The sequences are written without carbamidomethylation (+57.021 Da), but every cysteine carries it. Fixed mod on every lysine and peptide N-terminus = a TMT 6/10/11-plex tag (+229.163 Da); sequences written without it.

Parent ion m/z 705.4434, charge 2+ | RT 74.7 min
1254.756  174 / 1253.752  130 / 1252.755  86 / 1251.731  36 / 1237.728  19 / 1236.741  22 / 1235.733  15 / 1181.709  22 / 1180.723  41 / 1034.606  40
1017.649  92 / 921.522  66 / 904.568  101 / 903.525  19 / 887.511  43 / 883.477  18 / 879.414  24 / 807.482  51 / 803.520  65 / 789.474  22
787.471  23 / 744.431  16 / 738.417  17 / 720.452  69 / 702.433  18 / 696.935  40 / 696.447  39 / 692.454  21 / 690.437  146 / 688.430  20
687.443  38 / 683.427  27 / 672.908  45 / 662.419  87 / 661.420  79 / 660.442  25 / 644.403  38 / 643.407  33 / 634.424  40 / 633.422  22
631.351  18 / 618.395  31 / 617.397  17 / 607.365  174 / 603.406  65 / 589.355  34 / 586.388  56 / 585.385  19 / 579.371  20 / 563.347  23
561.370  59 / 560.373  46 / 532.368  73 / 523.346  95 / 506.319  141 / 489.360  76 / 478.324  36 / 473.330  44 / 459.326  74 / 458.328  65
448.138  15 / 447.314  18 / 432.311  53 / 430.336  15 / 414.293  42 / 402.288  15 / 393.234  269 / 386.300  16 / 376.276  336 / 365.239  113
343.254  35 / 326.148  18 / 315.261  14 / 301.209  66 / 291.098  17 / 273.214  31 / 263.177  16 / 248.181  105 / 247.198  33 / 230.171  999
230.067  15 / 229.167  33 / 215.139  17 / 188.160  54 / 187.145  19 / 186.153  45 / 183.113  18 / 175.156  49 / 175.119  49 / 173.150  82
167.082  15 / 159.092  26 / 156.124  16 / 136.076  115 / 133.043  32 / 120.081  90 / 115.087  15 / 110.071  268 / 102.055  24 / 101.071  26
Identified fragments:
mz,ion
230.171,intact tag
376.276,y1
393.234,b1
607.365,b3
690.437,y4
506.319,b2
136.076,immonium Y
365.239,a1
904.568,y6
1017.649,y7
489.360,y2
720.452,b4
921.522,b6
603.406,y3
803.520,y5
807.482,b5
1034.606,b7
696.935,precursor-NH3^2+
478.324,a2
589.355,b3-H2O
789.474,b5-H2O
692.454,a4
579.371,a3
702.433,b4-H2O
Interpretation: YLTISNIK
Confidence in the match: secure
Could also be: n/a
Modified residues: only the fixed ones
Monoisotopic mass: 1408.8695 Da
Error: +1.9 ppm
Explained intensity: 49%
Cleavages seen: 7 of 7
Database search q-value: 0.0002

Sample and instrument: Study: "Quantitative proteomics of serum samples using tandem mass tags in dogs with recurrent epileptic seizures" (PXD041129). Source organism: Canis lupus. The proteins had been digested by trypsin. The mass spectrometer was Q Exactive.